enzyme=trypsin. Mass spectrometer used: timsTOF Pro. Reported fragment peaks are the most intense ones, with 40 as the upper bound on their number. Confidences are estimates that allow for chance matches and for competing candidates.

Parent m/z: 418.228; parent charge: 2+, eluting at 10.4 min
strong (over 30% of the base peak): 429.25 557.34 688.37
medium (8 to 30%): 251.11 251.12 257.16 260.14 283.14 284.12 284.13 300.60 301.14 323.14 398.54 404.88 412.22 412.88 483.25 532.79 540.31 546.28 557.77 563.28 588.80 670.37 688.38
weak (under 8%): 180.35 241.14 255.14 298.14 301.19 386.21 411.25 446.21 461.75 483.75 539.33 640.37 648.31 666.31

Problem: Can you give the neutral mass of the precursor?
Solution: Computed: 834.441 Da. Method: (m/z − 1.00728) × 2.

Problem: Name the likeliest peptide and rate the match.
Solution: FMKPGQK (0.98)

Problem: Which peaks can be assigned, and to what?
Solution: 251.12 -> a2, 412.22 -> y4-NH3, 429.25 -> y4, 540.31 -> y5-NH3, 557.34 -> y5, 688.38 -> y6

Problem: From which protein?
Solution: Multidrug resistance efflux pump (CCNA_02174, A0A0H3CA08), residues 308 to 314.

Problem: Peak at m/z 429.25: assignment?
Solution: That peak, m/z 429.25, is y4: the last 4 residues (PGQK), charge 1+.

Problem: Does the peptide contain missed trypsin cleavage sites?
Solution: Zero missed sites.